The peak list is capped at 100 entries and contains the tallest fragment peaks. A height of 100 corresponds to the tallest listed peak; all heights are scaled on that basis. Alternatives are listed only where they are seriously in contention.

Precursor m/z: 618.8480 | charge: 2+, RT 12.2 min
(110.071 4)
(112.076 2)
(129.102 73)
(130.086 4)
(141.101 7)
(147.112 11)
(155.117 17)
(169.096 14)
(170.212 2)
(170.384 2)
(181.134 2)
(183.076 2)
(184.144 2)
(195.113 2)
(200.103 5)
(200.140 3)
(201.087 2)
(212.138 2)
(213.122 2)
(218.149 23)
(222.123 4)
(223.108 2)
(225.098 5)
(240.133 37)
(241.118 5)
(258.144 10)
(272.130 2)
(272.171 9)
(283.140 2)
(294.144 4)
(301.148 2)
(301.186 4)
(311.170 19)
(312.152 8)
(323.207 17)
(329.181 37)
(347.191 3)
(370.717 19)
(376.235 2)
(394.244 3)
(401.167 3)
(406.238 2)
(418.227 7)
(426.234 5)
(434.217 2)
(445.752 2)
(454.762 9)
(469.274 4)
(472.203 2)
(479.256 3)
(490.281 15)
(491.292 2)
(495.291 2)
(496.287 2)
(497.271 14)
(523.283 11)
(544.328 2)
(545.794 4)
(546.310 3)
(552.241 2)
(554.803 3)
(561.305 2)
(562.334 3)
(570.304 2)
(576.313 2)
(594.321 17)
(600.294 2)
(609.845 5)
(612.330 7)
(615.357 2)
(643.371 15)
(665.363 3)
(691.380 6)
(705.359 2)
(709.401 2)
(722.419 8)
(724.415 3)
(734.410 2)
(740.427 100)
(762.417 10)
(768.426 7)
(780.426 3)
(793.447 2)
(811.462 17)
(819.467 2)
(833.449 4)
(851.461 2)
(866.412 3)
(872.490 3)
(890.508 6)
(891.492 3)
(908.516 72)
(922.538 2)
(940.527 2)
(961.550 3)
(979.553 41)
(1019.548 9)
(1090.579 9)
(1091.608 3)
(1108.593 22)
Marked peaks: y1 = 147.11, y2 = 218.15, y3 = 347.19, y4 = 418.23, y6 = 643.37, y7 = 740.43, y7^2 = 370.72, y8 = 811.46, y8^2 = 406.24, y9 = 908.52, y9^2 = 454.76, y10 = 979.55, y10^2 = 490.28, y11 = 1108.59, y11^2 = 554.80, b2 = 258.14, b3 = 329.18, b4 = 426.23, b5 = 497.27, b6 = 594.32, b7 = 691.38, b8 = 819.47, b9 = 890.51, b9^2 = 445.75, b10 = 1019.55, b11 = 1090.58, b11^2 = 545.79, y1-H2O = 129.10, y1-NH3 = 130.09, y2-H2O = 200.14, y7-H2O = 722.42, y8-H2O = 793.45, y9-NH3 = 891.49, y10-H2O = 961.55, b2-H2O = 240.13, b2-NH3 = 241.12, b3-H2O = 311.17, b3-NH3 = 312.15, b5-H2O = 479.26, b6-H2O = 576.31, b9-H2O = 872.49, a3 = 301.19, a5 = 469.27, parent-H2O^2 = 609.85, int. AP-CO = 141.10, int. AP = 169.10, int. EA-H2O = 183.08, int. PP = 195.11, int. EA = 201.09, int. PPK = 323.21, int. APPK = 394.24, int. PAPPK = 491.29, int. PPKAE = 523.28, int. PAPPKA = 562.33
Candidate peptides:
1. KEAPAPPKAEAK - 0.99
Molecular formula: C55H93N15O17; Monoisotopic mass: 1235.6874 Da; Mass error: -4.8 ppm; Matched intensity: 83%; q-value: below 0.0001; Protein match: Large ribosomal subunit protein uL23 (RPL23A, P62750); Location: 7-18; Observed mass: 1235.681 Da; Order taken from the database: none

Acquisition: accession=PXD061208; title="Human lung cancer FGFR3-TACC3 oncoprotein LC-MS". The sample originates from Homo sapiens. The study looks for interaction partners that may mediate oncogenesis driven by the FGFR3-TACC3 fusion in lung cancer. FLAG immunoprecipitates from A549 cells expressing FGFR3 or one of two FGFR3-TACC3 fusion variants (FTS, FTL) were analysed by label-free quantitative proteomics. The sample: strain: A549; material: cell lysate immunoprecipitate; genotype: FGFR3 overexpression; extract: anti-FLAG immunoprecipitation. Digested with trypsin. Tandem mass spectra were obtained on Orbitrap Exploris 480 by means of HCD fragmentation.